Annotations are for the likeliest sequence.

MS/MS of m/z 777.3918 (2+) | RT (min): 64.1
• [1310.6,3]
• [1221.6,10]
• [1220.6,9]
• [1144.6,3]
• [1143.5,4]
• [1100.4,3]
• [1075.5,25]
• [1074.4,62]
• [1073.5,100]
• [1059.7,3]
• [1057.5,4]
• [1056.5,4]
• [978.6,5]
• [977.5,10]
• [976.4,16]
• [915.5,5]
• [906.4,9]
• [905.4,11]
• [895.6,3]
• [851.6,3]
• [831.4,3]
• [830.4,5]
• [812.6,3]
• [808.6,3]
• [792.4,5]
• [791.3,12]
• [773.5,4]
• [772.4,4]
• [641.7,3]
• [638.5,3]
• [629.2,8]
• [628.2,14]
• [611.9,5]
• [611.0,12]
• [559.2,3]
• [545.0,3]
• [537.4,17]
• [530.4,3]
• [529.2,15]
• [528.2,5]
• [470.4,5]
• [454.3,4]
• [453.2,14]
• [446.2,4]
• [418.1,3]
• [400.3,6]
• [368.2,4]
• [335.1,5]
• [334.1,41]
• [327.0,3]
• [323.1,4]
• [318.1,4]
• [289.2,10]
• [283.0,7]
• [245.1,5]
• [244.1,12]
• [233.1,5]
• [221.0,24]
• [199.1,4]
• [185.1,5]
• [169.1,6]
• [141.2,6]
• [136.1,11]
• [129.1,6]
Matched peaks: 244.1 -> y2 +PQ | 400.3 -> y3 +R | 529.2 -> y4 +E | 628.2 -> y5 +V | 791.3 -> y6 +Y | 905.4 -> y7 +N | 976.4 -> y8 +A | 1073.5 -> y9 +P | 537.4 -> y9^2+ | 1220.6 -> y10 +F | 611.0 -> y10^2+ | 221.0 -> b2 +YG | 334.1 -> b3 +L | 1310.6 -> b11 | 129.1 -> y1-18 | 1056.5 -> y9-17 | 453.2 -> a4 or y7^2+ | 792.4 -> y6 M+1 | 977.5 -> y8 M+1 | 1074.4 -> y9 M+1
Candidate: YGLFPANYVERPQ
Estimated probability: 0.99
Molecular formula: C73H104N18O20
Monoisotopic mass: 1552.7674 Da
Mass error: +1.0 ppm
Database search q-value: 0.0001
Precursor neutral mass: 1552.769 Da
Residues the ladder does not order: Y1-G2, P12-Q13

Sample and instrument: Sample source (organism): Xenopus laevis. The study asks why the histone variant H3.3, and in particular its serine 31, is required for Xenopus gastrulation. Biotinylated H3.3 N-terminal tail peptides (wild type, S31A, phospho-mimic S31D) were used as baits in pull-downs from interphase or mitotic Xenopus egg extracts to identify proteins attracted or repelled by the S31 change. Sample conditions: material: egg extract; extract: biotinylated H3.3 N-terminal tail peptide pull-down, streptavidin beads. Protein cleavage by trypsin. Instrument: Orbitrap Fusion (fragmentation by HCD). Fragment masses are of low resolution, good to about 0.5 m/z.